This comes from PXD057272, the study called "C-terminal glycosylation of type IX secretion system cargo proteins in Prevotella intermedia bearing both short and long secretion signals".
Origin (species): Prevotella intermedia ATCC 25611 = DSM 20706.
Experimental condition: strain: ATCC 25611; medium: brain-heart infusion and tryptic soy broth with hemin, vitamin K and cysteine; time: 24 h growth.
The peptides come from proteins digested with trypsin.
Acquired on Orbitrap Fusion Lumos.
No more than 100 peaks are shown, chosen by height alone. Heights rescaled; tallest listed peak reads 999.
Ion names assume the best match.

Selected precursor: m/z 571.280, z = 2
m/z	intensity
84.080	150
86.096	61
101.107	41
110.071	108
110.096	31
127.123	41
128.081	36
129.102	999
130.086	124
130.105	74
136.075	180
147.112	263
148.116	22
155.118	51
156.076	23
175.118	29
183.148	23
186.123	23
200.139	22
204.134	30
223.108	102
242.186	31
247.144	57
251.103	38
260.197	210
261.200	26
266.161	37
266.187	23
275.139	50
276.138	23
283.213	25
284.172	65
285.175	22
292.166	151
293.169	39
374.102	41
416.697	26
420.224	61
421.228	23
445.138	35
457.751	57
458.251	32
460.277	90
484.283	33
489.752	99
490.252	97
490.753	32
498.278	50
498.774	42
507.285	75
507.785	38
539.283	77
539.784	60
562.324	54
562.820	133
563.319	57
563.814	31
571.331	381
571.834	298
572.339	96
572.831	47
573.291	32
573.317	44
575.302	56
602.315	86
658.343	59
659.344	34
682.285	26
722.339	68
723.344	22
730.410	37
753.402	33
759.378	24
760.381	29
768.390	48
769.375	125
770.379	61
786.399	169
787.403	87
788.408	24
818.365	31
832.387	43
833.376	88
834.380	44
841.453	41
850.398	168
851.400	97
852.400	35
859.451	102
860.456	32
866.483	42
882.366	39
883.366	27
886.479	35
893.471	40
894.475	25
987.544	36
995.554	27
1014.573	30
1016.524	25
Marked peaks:
ion	m/z
y1	147.11
y2	260.20
y4	460.28
y5	575.30
y6	722.34
y7	850.40
y8(2+)	489.75
b2	292.17
b3	420.22
b5	682.29
b7	882.37
y1-H2O	129.10
y1-NH3	130.09
y2-H2O	242.19
y6-CH4SO	658.34
y7-CH4SO	786.40
y7-H2O	832.39
y7-NH3	833.38
y7-H2O(2+)	416.70
y8-CH4SO(2+)	457.75
b2-NH3	275.14
b7-CH4SO	818.37
p-CH4SO(2+)	539.28
imm. K-NH3	84.08
imm. L/I	86.10
imm. K	101.11
imm. Y	136.08
y1-H2O 13C	130.11
y1 13C	148.12
y2 13C	261.20
b2 13C	293.17
b3 13C	421.23
y8-CH4SO(2+) 13C	458.25
y8(2+) 13C	490.25
y8(2+) 13C2	490.75
p-CH4SO(2+) 13C	539.78
y6-CH4SO 13C	659.34
y6 13C	723.34
y7-CH4SO 13C	787.40
y7-CH4SO 13C2	788.41
y7-NH3 13C	834.38
y7 13C	851.40
y7 13C2	852.40
b7 13C	883.37
Call: YKQM(+15.99)DAELK
Confidence in the match: 99%
Modified residues: oxidation on M4
Chemical formula: C49H80N12O17S
Monoisotopic mass: 1140.5485 Da
Cleavages seen: 7 of 8
Protein's organism: Prevotella intermedia
Measured neutral mass: 1140.545 Da